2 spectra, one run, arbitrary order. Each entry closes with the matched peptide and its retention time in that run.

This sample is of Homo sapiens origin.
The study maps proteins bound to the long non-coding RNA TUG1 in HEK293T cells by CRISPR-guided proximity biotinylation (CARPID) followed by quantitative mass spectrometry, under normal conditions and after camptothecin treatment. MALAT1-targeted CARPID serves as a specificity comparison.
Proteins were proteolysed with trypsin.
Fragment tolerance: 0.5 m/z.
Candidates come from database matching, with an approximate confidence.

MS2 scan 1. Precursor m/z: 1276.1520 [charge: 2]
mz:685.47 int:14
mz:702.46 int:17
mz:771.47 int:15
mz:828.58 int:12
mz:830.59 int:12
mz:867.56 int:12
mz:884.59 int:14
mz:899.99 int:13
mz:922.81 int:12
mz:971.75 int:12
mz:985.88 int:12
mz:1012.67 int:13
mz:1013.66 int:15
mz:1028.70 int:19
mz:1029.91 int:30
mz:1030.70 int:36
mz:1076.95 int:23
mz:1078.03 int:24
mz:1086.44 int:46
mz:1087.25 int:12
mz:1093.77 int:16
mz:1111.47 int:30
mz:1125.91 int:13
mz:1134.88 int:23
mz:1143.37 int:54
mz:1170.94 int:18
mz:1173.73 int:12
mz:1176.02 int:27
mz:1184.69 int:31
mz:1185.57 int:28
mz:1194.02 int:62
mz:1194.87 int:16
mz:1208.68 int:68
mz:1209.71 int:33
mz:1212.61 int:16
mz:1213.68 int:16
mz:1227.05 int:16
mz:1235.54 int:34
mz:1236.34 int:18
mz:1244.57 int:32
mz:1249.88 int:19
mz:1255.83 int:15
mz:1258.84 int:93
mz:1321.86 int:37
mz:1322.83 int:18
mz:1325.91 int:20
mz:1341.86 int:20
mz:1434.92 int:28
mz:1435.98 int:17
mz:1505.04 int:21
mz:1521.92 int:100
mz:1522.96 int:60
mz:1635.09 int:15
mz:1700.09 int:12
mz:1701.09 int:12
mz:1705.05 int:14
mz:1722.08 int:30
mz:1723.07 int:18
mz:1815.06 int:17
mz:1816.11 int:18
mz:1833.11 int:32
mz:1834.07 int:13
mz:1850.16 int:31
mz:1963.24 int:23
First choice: VDNM[Oxidation]IIQSISLLDQLDKDINTF
P(correct): 0.99
Annotated peaks:
685.47	b6-NH3
702.46	b6
830.59	b7
1012.67	b9-H2O
1013.66	b9-NH3
1029.91	b18++ or y18-H2O++
1030.70	b9
1086.44	b19++
1093.77	y9
1143.37	b20++
1194.02	b21++
1208.68	y10
1209.71	y10 isotope
1213.68	b11-NH3
1227.05	y21++
1321.86	y11
1322.83	y11 isotope
1325.91	b12-H2O
1434.92	y12
1435.98	y12 isotope
1521.92	y13
1522.96	y13 isotope
1635.09	y14
1700.09	b15
1701.09	b15 isotope
1705.05	y15-NH3
1722.08	y15
1723.07	y15 isotope
1815.06	b16
1816.11	b16 isotope
1833.11	y16-NH3
1834.07	y16-NH3 isotope
1850.16	y16
1963.24	y17
Recorded at 65.2 min

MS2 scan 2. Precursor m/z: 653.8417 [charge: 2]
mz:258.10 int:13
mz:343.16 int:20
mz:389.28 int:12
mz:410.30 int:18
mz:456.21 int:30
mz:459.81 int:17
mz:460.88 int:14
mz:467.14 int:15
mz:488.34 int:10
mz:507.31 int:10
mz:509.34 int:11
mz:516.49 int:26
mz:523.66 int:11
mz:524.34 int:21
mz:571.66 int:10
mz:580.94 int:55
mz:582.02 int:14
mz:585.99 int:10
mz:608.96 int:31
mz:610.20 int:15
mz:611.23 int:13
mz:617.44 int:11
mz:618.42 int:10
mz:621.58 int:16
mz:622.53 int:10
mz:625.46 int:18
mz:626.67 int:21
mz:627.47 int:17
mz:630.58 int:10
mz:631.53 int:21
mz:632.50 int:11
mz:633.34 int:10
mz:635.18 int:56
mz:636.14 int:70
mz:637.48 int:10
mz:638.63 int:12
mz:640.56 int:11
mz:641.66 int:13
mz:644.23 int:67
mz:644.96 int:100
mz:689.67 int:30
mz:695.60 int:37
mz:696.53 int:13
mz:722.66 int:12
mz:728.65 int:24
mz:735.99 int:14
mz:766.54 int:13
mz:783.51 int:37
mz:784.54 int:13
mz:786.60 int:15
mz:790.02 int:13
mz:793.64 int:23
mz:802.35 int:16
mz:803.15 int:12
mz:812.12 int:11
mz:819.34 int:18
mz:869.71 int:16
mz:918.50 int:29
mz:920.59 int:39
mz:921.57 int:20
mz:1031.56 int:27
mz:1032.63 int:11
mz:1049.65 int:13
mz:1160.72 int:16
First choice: SGLEHSAHVLEK
P(correct): 0.99
Annotated peaks:
389.28	y3
488.34	y4
516.49	b10++ or y9-H2O++
524.34	b5
580.94	b11++
625.46	y5
644.96	parent-H2O++
783.51	y7
784.54	y7 isotope
819.34	b8
918.50	b9
920.59	y8
921.57	y8 isotope
1031.56	b10
1032.63	b10 isotope
1049.65	y9
1160.72	b11
Recorded at 27.0 min